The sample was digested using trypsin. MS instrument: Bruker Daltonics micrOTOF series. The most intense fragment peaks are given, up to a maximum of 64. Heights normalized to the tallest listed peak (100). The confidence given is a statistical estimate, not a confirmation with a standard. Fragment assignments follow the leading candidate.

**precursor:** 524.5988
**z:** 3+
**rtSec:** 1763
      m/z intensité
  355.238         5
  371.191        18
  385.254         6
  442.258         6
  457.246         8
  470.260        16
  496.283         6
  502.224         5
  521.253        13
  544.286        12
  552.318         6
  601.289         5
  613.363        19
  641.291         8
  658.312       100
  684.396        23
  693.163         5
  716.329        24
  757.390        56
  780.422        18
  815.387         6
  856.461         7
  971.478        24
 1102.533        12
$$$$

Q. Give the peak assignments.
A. [(457.25, "y3"), (544.29, "y4"), (658.31, "y5"), (757.39, "y6"), (856.46, "y7"), (971.48, "y8"), (1102.53, "y9"), (601.29, "y10++"), (371.19, "b4"), (470.26, "b5"), (716.33, "b7"), (815.39, "b8"), (641.29, "y5-NH3")]

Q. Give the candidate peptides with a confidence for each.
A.
* DAALVMDVVNSFYK: 99%